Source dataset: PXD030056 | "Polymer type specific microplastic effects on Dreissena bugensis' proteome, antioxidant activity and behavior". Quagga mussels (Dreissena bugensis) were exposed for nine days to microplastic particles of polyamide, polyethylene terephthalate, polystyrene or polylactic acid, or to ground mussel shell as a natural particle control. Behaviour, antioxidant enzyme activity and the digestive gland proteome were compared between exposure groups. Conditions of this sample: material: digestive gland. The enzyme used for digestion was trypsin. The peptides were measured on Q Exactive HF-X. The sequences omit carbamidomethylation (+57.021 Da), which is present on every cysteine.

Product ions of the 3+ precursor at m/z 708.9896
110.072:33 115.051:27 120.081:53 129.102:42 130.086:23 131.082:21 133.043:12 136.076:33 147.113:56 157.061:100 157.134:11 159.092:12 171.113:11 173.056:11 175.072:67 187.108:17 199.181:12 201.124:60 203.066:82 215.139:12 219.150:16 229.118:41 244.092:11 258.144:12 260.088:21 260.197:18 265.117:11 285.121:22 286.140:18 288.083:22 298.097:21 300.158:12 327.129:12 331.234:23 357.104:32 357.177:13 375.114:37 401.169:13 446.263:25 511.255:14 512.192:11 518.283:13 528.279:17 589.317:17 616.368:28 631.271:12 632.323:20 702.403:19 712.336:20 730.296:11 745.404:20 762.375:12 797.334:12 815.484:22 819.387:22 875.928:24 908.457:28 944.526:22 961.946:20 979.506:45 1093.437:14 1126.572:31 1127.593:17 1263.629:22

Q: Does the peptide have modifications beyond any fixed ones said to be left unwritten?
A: No.

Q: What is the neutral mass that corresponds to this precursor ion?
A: A neutral mass of 2123.947 Da follows from (m/z − 1.00728) × 3.

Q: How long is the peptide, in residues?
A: The peptide has 19 residues.

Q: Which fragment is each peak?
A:
m/z 110.072: H immonium
m/z 120.081: F immonium
m/z 129.102: y1-H2O
m/z 130.086: y1-NH3
m/z 133.043: C(cam) immonium
m/z 136.076: Y immonium
m/z 147.113: y1
m/z 171.113: int AV
m/z 173.056: int DG
m/z 175.072: a2
m/z 201.124: int DI-CO
m/z 203.066: b2
m/z 229.118: int DI
m/z 260.088: b3
m/z 260.197: y2
m/z 286.140: int GDI
m/z 288.083: int DGD
m/z 298.097: int CH
m/z 300.158: int EAV
m/z 331.234: y3
m/z 357.104: b4-H2O
m/z 357.177: int AVDA
m/z 375.114: b4
m/z 401.169: int DGDI
m/z 446.263: y4
m/z 512.192: int DVCH
m/z 616.368: y6
m/z 632.323: y11++
m/z 712.336: y12++
m/z 745.404: y7
m/z 819.387: y14++
m/z 875.928: y15++
m/z 908.457: y8
m/z 961.946: y17++
m/z 979.506: y9
m/z 1126.572: y10
m/z 1263.629: y11

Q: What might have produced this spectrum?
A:
#1 SDGDIDVCHFAYEAVDALK (near certain)

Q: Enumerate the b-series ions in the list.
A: b2, b3 and b4.

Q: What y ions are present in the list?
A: y1, y2, y3, y4, y6, y7, y8, y9, y10, y11, y12, y14, y15 and y17.

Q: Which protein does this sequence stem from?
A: Phosphatase PP2A regulatory subunit A/Splicing factor 3B subunit 1-like HEAT repeat domain-containing protein (DPMN_058194, A0A9D4C1Q3, Dreissena polymorpha), residues 611 to 629.